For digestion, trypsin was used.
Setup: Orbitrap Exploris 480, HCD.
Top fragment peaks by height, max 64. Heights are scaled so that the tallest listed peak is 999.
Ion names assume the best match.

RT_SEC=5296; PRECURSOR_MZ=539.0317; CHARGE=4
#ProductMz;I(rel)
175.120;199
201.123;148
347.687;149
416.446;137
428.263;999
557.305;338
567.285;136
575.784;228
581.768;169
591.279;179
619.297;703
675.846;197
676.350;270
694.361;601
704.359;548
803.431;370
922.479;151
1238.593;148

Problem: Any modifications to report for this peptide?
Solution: No, nothing to report.

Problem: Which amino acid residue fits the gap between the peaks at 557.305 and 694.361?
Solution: Subtraction gives 137.056, which matches the residue mass of histidine (H) (137.059).

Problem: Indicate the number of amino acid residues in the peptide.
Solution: 19 amino acid residues.

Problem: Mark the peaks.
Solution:
428.263 → y4
619.297 → y11^2+
694.361 → y6
704.359 → b6
803.431 → b7
557.305 → y5
676.350 → y6-H2O
575.784 → y10^2+
175.120 → y1
675.846 → y12^2+
591.279 → b5
922.479 → y8
347.687 → y6^2+
201.123 → internal-LS

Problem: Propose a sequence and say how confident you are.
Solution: ADFKELVLSNNDLHEPGVR (very strong)

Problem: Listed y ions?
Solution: y1, y4, y5, y6, y8, y10, y11 and y12.

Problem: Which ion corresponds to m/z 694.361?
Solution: The ion at m/z 694.361 is y6, corresponding to the last 6 residues (HEPGVR), charge 1+.